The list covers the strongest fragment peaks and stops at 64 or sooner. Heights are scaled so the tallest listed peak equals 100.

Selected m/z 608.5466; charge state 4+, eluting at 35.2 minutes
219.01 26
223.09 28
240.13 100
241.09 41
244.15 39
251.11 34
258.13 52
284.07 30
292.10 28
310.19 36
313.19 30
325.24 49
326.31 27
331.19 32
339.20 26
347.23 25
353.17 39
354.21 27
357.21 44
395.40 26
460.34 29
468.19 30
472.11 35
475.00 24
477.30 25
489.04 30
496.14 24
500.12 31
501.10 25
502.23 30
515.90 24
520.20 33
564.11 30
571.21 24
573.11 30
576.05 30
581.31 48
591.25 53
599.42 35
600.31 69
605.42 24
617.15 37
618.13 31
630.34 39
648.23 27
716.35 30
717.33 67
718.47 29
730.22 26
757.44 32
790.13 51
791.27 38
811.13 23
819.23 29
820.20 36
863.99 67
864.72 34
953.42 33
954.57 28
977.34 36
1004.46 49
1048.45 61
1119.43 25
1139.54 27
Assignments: 331.19 (y3 +ALK); 468.19 (y4 +H); 605.42 (y5 +H); 953.42 (y8 +YGQ); 477.30 (y8++); 1139.54 (y9 +W); 757.44 (y12++ +M(ox)NL); 258.13 (b2 +QE); 357.21 (b3 +V); 520.20 (b4 +Y); 648.23 (b5 +Q); 313.19 (y3-H2O); 339.20 (b3-H2O)
Call: QEVYQVNGM(ox)NLWYGQHHALK
Chance of being right: 99%
Other possibilities: none
Modified residues: oxidation on M9; Elemental formula: C109H159N31O31S; Precursor error: +1.4 ppm; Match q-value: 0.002; Organism: Bacillus subtilis; Observed mass: 2430.157 Da; Stretches of unproven order: Q1-E2, V6-G8, M9-L11, Y13-Q15, A18-K20

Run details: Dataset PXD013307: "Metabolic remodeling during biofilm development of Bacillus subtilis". This sample is of Bacillus subtilis subsp. subtilis NCIB 3610 = ATCC 6051 = DSM 10 origin. Sample details: strain: NCIB 3610; material: pellicle biofilm cells; time: 32 h. Proteins were subjected to digestion with trypsin. Note that fragmentation was by HCD. Fragment m/z values are accurate only to about 0.5.